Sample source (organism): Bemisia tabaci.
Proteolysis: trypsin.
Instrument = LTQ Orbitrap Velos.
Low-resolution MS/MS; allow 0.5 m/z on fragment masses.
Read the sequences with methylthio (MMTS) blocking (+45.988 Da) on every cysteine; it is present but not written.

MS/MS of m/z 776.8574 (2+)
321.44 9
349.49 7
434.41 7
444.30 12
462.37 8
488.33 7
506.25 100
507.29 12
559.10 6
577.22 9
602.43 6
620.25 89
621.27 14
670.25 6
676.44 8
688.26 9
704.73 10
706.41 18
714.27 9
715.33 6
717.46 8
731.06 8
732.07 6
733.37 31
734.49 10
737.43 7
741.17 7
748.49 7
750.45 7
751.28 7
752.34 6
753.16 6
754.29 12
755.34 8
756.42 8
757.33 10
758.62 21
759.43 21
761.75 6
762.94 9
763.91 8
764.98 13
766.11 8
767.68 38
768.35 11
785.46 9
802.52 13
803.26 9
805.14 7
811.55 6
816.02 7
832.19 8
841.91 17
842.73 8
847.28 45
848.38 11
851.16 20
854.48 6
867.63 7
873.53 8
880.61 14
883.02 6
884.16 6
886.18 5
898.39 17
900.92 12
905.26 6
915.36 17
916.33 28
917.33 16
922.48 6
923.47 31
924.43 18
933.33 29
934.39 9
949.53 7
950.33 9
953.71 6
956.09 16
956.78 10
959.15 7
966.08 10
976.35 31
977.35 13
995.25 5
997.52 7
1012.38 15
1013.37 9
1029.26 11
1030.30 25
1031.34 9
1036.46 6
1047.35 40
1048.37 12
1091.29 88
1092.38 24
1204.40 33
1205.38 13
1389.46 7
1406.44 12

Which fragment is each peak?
{"y4": 506.25, "y5": 620.25, "y6": 733.37, "y7": 847.28, "y8": 976.35, "y9": 1091.29, "y10": 1204.40, "y11++": 676.44, "y12++": 704.73, "y13++": 748.49, "b5": 462.37, "b6": 577.22, "b7": 706.41, "b9": 933.33, "b10": 1047.35, "b13": 1406.44, "b6-H2O": 559.10, "b7-H2O": 688.26, "b8-NH3": 803.26, "b9-H2O": 915.36, "b9-NH3": 916.33, "b10-H2O": 1029.26, "b10-NH3": 1030.30, "b13-NH3": 1389.46, "precursor-H2O++": 767.68, "y4 13C": 507.29, "y5 13C": 621.27, "y6 13C": 734.49, "y7 13C": 848.38, "b9-NH3 13C": 917.33, "b9 13C": 934.39, "y8 13C": 977.35, "b10-NH3 13C": 1031.34, "b10 13C": 1048.37, "y9 13C": 1092.38, "y10 13C": 1205.38}

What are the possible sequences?
GSGFLDENINPCLK
Confidence: 0.99

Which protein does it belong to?
Coiled-coil-helix-coiled-coil-helix domain-containing protein 7 (BEMITA_LOCUS9361, A0A9P0F3N9), residues 2 to 15.

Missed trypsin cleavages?
Zero missed sites.